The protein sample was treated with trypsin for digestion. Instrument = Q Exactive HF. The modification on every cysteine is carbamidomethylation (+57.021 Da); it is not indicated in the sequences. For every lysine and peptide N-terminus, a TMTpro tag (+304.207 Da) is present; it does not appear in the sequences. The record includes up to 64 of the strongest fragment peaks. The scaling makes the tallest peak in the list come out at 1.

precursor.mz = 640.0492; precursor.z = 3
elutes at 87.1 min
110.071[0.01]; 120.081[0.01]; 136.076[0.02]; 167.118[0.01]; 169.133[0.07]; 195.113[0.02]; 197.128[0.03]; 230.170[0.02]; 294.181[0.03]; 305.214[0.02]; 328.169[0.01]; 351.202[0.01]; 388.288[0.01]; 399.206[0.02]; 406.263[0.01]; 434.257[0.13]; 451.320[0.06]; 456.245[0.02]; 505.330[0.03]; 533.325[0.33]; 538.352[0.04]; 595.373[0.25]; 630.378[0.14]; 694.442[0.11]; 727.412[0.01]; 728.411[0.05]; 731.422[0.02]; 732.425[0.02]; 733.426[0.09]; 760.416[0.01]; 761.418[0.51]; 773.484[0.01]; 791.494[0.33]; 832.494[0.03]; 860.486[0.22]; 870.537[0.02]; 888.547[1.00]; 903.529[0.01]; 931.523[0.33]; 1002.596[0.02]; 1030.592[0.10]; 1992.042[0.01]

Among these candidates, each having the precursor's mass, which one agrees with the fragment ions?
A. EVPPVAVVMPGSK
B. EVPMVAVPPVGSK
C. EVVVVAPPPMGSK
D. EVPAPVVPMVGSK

B - EVPMVAVPPVGSK. Matching b and y ions: 6 for A, 13 for B, 5 for C and 7 for D.

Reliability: firm, 99%
Peak annotations:
ion	m/z
int(PP-CO)	167.118
int(VP-CO)	169.133
int(PP)	195.113
int(VP)	197.128
int(VPP)	294.181
whole tag	305.214
int(VPM)	328.169
int(PPVG)	351.202
int(PMVA)	399.206
a1	406.263
b1	434.257
y1	451.320
a2	505.330
b2	533.325
y2	538.352
y3	595.373
b3	630.378
y4	694.442
a4	733.426
b4	761.418
y5-H2O	773.484
y5	791.494
a5	832.494
b5	860.486
y6-H2O	870.537
y6	888.547
a6	903.529
b6	931.523
a7	1002.596
b7	1030.592